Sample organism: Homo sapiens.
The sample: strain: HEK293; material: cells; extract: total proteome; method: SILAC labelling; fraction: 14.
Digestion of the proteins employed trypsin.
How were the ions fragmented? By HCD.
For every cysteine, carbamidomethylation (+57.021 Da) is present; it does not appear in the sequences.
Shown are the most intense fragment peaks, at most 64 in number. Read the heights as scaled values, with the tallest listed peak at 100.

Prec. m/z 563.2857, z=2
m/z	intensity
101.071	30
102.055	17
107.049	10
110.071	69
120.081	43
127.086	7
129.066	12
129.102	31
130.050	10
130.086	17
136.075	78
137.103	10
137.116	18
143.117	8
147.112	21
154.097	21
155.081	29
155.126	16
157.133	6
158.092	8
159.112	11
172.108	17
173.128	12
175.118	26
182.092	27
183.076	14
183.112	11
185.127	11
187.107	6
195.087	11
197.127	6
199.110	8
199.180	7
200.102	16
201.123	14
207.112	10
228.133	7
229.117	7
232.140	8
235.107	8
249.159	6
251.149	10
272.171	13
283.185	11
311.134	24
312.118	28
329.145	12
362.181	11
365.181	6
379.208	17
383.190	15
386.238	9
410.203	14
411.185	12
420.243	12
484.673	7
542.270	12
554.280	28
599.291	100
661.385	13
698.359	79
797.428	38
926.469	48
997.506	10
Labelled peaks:
y5 599.29
y6 698.36
imm(Y) 136.08
y8 926.47
imm(F) 120.08
y7 797.43
a1 101.07
b3-NH3 312.12
p-H2O(2+) 554.28
b2-H2O 182.09
y1 175.12
b3-H2O 311.13
a2 172.11
imm(E) 102.06
y3 379.21
b2 200.10
int. EV-CO 201.12
b2-NH3 183.08
b4-H2O 410.20
b4-NH3 411.19
b3 329.15
y4 542.27
y3-NH3 362.18
y9 997.51
y2 232.14
y1-NH3 158.09
int. EV 229.12
Putative peptide: QAEVVGYFGR (99%)
Modifications: none
Molecular formula: C51H76N14O15
Precursor error: -4.1 ppm
Matched intensity: 60%
Cleavages seen: 9 of 9
Organism: Homo sapiens
Measured neutral mass: 1124.557 Da
Order taken from the database: none